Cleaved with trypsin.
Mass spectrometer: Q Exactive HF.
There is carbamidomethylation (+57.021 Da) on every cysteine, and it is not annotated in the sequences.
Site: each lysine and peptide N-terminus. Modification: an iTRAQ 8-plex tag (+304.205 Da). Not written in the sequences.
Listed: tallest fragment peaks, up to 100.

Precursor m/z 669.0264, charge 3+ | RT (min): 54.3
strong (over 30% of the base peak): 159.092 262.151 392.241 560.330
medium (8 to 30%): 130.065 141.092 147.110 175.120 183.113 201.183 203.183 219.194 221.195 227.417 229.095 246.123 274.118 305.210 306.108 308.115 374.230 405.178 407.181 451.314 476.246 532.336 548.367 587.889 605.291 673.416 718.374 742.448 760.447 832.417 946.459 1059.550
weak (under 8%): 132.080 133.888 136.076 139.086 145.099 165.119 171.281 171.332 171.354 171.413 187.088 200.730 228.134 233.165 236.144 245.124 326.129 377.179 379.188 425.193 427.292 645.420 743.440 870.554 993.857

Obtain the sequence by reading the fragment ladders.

Given a precursor m/z of 669.0264 and a charge of 3+, the neutral mass equals 2004.057 Da.

y ladder from the C-terminus, baseline water + proton = 19.018:
y1 175.120: +156.102 = R
y2 262.151: +87.031 = S
y3 377.179: +115.028 = D
y4 476.246: +99.067 = V
y5 605.291: +129.045 = E
y6 718.374: +113.083 = L/I
y7 832.417: +114.043 = N
y8 946.459: +114.042 = N
y9 1059.550: +113.091 = L/I
Whole peptide (MH+) minus the last y ion: 945.51 = a gap that this step does not resolve

b ladder (N-terminus first), start = proton (1.007):
b1 392.241: +391.234 = S with the terminal +304.21
b3 560.330: +168.089 = perhaps A + P (order unknown)
b4 673.416: +113.086 = L/I
b5 760.447: +87.031 = S

The complement of y 1059.550 lies 186.07 from b 760.447: W

Putting the steps together: S[gap 168.089]LSWLNNLEVDSR. This is not a full sequence. I and L are not distinguished.

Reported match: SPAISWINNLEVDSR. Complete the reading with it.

- PA: calculated 168.090, observed 168.089
The peptide's calculated mass is 2004.058 Da.

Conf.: 99%
Fragment assignments:
- imm(W), 159.09
- y1, 175.12
- int(IN), 228.13
- int(NN), 229.10
- y2-NH3, 245.12
- int(SW-CO), 246.12
- y2, 262.15
- int(SW), 274.12
- tag ion, 305.21
- y3, 377.18
- b1, 392.24
- y4, 476.25
- a3, 532.34
- b3, 560.33
- y5, 605.29
- a4, 645.42
- b4, 673.42
- y6, 718.37
- b5-H2O, 742.45
- b5, 760.45
- y7, 832.42
- y8, 946.46
- y9, 1059.55